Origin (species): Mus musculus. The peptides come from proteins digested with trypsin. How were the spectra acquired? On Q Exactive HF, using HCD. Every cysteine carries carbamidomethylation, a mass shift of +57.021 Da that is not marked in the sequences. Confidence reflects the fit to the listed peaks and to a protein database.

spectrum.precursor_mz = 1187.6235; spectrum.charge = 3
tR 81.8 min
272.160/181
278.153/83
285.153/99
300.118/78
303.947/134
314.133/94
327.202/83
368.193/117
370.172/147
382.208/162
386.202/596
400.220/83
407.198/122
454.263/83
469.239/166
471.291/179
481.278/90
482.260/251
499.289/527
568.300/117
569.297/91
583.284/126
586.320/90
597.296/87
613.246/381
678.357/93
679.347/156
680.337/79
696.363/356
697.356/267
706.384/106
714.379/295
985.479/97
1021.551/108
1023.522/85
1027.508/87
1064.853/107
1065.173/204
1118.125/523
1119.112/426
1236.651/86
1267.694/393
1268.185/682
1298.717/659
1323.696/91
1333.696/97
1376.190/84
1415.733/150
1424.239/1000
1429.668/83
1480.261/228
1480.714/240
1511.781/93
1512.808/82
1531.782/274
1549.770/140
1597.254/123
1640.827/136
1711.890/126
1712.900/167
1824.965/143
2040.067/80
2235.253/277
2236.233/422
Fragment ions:
* 1424.239 = y26²⁺
* 1298.717 = y11
* 386.202 = b4
* 499.289 = b5
* 1118.125 = y20²⁺
* 1267.694 = y23²⁺
* 613.246 = PSEPSD internal
* 696.363 = b7-H2O
* 714.379 = b7
* 2235.253 = y20
* 1531.782 = y28²⁺
* 697.356 = b7-NH3
* 482.260 = b5-NH3
* 272.160 = b3
* 471.291 = a5
* 1712.900 = y15+i
* 1415.733 = y26-NH3²⁺
* 1824.965 = y16
* 1711.890 = y15
* 407.198 = y3
* 568.300 = b6-H2O
* 368.193 = b4-H2O
* 706.384 = y6
* 285.153 = AVN internal
* 314.133 = PSE internal
* 1323.696 = y24-NH3²⁺
* 569.297 = b6-NH3
* 481.278 = b5-H2O
* 586.320 = b6
* 1027.508 = b10
* 327.202 = VNI internal
* 278.153 = y2
* 300.118 = PSD internal
Suggested sequence: TAVNISQPSEPSDPVTILAENVPPRIELSVEMK (prob. 0.90)
Modifications: none; Monoisotopic mass: 3559.8444 Da; Protein match: Titin (Ttn, A2ASS6); Position in protein: 21059-21091; Protein's organism: Mus musculus; Neutral mass: 3559.849 Da